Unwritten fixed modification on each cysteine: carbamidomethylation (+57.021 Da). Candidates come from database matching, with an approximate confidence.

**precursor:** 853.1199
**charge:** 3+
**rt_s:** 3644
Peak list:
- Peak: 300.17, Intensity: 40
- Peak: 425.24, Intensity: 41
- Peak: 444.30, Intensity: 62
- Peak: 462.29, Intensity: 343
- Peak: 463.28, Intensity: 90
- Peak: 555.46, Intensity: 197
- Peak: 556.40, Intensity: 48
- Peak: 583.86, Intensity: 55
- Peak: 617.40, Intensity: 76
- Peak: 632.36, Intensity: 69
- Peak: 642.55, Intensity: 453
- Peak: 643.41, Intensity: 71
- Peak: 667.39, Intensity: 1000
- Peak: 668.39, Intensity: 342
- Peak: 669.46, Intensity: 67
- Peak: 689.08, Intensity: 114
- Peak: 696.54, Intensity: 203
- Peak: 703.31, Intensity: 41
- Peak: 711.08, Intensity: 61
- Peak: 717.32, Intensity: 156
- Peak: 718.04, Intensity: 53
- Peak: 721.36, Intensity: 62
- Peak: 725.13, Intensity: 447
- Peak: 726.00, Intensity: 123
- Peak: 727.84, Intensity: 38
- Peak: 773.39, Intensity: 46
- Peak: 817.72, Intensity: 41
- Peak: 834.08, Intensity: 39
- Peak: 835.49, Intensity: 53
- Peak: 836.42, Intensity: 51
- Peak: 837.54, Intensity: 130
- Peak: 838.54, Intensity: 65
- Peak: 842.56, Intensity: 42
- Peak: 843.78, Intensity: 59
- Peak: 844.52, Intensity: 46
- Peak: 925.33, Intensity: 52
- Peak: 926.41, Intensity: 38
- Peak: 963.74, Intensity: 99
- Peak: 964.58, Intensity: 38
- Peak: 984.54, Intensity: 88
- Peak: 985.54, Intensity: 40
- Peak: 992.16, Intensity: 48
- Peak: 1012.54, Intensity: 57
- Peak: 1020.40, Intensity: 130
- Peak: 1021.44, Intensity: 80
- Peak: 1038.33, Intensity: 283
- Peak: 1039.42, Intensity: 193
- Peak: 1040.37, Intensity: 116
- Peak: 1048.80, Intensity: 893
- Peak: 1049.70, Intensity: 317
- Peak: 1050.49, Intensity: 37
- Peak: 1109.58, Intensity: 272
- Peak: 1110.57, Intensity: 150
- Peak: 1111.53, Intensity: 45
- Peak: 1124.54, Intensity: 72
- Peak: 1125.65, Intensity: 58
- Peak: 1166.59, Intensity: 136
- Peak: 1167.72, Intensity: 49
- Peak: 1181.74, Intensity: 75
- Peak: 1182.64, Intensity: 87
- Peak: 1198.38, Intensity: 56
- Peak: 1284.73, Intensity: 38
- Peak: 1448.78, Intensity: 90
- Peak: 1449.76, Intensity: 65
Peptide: GHP[Oxidation]GPLGPQGPIGPLGPP[Oxidation]GP[Oxidation]IGIP[Oxidation]GEK (speculative)
Precursor neutral mass: 2556.338 Da
Annotation: 842.56 [y_8]; 1012.54 [y_10 +P[Oxidation]G]; 1109.58 [y_11 +P]; 555.46 [y_11^2]; 1166.59 [y_12 +G]; 583.86 [y_12^2]; 689.08 [y_14^2 +PL]; 717.32 [y_15^2 +G]; 963.74 [y_20^2]; 992.16 [y_21^2 +G]; 1048.80 [y_22^2 +L]; 462.29 [b_5]; 632.36 [b_7 +LG]; 1124.54 [b_12]; 1181.74 [b_13 +G]; 696.54 [b_15^2 +PL]; 1448.78 [b_16 +G]; 725.13 [b_16^2]; 773.39 [b_17^2 +P]; 444.30 [b_5-H2O]; 463.28 [b_5 M+1]; 1110.57 [y_11 M+1]; 1167.72 [y_12 M+1]; 1449.76 [b_16 M+1]

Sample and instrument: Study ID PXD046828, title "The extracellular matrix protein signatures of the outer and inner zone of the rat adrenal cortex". Taxonomy: Rattus norvegicus. Conditions of this sample: strain: Sprague-Dawley; extract: decellularized extracellular matrix; sex: female. Proteolytic enzyme: trypsin. Run on LTQ Orbitrap Velos, fragmented with CID. The fragment scans are low resolution (about ±0.5 m/z).